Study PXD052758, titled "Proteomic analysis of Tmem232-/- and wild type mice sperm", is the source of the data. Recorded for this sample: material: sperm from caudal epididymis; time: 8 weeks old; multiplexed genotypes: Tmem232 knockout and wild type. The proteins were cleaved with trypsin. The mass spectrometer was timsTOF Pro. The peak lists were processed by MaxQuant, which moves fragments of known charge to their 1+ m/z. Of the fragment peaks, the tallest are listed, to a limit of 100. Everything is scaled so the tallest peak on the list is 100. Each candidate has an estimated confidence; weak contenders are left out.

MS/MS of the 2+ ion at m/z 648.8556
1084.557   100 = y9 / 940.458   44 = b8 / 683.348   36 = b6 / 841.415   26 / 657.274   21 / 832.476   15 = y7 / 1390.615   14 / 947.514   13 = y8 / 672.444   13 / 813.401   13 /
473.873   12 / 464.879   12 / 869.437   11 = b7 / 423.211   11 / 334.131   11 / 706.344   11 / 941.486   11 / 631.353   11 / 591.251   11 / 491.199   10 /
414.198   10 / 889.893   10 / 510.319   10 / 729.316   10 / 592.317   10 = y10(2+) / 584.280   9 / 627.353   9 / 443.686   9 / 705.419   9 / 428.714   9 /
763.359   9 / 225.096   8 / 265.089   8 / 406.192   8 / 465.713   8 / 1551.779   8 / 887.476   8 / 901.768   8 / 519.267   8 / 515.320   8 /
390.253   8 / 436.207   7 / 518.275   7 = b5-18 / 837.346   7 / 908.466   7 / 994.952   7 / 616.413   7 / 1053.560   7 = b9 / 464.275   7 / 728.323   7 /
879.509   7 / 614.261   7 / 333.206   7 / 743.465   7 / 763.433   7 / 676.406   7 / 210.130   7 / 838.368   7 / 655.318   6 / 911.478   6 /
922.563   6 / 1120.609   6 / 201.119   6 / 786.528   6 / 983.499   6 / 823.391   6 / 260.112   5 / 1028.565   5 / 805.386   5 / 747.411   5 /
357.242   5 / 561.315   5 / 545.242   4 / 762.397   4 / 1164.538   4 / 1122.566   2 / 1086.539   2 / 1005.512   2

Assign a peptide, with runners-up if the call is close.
{"LVHDAFWALPK": "99%"}

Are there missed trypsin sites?
It has none.

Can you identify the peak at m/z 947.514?
Ion: y8. m/z: 947.514. Corresponds to the last 8 residues (DAFWALPK), charge 1+.

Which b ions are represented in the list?
b6, b7, b8 and b9.

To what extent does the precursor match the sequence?
The m/z calculates to 648.8586, so the error is -4.6 ppm.